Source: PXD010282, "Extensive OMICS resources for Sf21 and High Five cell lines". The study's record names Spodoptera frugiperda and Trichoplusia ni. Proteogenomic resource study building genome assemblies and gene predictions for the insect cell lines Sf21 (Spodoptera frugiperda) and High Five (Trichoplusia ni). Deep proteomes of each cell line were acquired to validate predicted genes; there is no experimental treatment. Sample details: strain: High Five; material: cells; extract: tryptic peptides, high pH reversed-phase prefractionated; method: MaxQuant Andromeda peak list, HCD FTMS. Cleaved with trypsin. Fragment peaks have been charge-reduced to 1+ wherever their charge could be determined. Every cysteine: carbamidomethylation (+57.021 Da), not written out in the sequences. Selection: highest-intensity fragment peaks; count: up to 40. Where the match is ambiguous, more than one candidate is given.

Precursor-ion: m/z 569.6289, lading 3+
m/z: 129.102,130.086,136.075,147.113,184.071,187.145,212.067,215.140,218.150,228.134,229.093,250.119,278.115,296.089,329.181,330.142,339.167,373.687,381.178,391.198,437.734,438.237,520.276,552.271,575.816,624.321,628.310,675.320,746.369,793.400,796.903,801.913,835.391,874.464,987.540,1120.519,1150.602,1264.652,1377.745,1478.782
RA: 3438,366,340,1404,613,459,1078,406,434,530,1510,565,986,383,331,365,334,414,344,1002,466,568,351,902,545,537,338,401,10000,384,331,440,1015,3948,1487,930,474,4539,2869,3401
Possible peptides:
1) NNTLNYIKPENTSAK (high, 99%)
Mods: none
Chemical formula: C73H119N21O26
Monoisotopic mass: 1705.8635 Da
Precursor error: +0.8 ppm
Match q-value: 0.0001
From protein: Uncharacterized protein LOC113496466 (LOC113496466, A0A7E5VT78)
Protein's organism: Trichoplusia ni
Peaks accounted for:
| m/z | ion |
|---|---|
| 129.102 | y1-H2O |
| 130.086 | y1-NH3 |
| 136.075 | immonium Y |
| 147.113 | y1 |
| 187.145 | int TL-CO |
| 212.067 | b2-NH3 |
| 215.140 | int TL |
| 218.150 | y2 |
| 228.134 | int LN |
| 229.093 | b2 |
| 250.119 | int NY-CO |
| 278.115 | int NY |
| 329.181 | int NTL |
| 330.142 | b3 |
| 373.687 | y7^2+ |
| 391.198 | int LNY |
| 437.734 | y8^2+ |
| 520.276 | y5 |
| 575.816 | y10^2+ |
| 624.321 | y11-NH3^2+ |
| 746.369 | y7 |
| 874.464 | y8 |
| 987.540 | y9 |
| 1150.602 | y10 |
| 1264.652 | y11 |
| 1377.745 | y12 |
| 1478.782 | y13 |